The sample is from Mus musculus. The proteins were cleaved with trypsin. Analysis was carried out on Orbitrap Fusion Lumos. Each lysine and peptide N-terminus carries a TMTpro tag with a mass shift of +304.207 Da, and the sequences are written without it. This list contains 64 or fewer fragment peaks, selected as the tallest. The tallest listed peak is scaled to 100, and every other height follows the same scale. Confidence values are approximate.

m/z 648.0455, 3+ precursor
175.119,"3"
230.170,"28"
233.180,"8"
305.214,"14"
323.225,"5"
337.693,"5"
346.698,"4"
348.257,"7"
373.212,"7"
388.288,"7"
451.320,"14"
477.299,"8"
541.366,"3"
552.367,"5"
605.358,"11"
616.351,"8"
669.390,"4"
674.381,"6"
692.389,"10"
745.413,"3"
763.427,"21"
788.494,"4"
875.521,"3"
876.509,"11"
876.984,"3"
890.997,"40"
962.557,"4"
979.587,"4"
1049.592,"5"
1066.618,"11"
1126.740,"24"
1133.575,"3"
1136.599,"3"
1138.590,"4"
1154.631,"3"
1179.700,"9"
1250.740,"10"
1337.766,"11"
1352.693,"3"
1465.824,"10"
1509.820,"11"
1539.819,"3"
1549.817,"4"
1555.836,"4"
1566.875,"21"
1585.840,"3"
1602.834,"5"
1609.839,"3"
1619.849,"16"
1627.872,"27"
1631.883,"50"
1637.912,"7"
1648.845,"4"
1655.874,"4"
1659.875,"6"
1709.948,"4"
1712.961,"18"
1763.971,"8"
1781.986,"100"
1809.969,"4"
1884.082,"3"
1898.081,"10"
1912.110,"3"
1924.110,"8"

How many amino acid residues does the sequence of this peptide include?
Peptide length = 13 residues.

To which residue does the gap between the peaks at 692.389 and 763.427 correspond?
A gap of 71.038 fits alanine (A), residue mass 71.037.

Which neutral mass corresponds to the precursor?
Applying (m/z − 1.00728) × 3 yields 1941.115 Da.

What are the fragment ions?
m/z 451.320: y1
m/z 552.367: y2
m/z 979.587: y6
m/z 1066.618: y7
m/z 1179.700: y8
m/z 1250.740: y9
m/z 1337.766: y10
m/z 669.390: y10(2+)
m/z 1465.824: y11
m/z 1566.875: y12
m/z 477.299: b2
m/z 605.358: b3
m/z 692.389: b4
m/z 763.427: b5
m/z 876.509: b6
m/z 788.494: y4-NH3
m/z 875.521: y5-NH3
m/z 962.557: y6-NH3
m/z 1049.592: y7-NH3
m/z 674.381: b4-H2O
m/z 745.413: b5-H2O
m/z 348.257: a1
m/z 305.214: tag ion

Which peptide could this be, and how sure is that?
ATQSALSSSRPTK [almost certain]

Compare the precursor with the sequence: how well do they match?
Calculated m/z 648.0453 implies an error of +0.3 ppm.

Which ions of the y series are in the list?
y1, y2, y6, y7, y8, y9, y10, y11 and y12.

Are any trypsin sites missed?
None.